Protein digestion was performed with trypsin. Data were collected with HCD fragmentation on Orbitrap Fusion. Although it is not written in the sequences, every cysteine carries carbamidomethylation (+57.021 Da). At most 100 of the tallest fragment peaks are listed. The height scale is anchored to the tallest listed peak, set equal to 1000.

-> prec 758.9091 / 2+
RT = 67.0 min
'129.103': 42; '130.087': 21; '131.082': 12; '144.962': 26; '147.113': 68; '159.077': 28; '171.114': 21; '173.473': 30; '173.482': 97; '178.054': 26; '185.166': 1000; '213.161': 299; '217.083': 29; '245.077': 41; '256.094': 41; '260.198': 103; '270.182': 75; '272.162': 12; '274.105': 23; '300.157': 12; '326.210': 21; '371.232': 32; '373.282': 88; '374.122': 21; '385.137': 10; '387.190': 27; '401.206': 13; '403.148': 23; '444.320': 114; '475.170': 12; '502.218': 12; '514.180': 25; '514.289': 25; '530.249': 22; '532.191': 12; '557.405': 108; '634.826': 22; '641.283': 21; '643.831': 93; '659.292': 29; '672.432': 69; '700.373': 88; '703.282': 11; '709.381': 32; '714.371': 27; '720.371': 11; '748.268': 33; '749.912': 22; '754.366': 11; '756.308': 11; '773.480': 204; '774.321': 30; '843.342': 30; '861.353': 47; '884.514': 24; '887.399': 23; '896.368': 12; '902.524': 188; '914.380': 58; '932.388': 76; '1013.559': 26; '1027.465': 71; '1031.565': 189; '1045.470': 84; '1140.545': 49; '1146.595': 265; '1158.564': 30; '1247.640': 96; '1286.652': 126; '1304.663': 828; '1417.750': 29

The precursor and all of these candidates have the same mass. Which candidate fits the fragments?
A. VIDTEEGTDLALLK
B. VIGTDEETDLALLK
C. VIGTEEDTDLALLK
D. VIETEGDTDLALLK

B. b and y ions with a match: 11 for A, 17 for B, 15 for C and 11 for D.

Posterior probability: 99%
Interpreted peaks: y1-H2O 129.103 | y1-NH3 130.087 | internal GT-CO 131.082 | y1 147.113 | internal GT 159.077 | internal IG 171.114 | a2 185.166 | b2 213.161 | internal TD 217.083 | internal DE 245.077 | internal GTD-H2O 256.094 | y2 260.198 | b3 270.182 | internal IGT 272.162 | internal GTD 274.105 | internal DLA 300.157 | b4 371.232 | y3 373.282 | internal DEE 374.122 | internal IGTD 387.190 | internal TDLA 401.206 | internal GTDE 403.148 | y4 444.320 | internal TDEE 475.170 | y5 557.405 | y12-H2O 2+ 643.831 | y6 672.432 | y13-H2O 2+ 700.373 | y13 2+ 709.381 | precursor-H2O 2+ 749.912 | y7 773.480 | y8-H2O 884.514 | y8 902.524 | y9-H2O 1013.559 | y9 1031.565 | y10 1146.595 | y11 1247.640 | y12-H2O 1286.652 | y12 1304.663 | y13 1417.750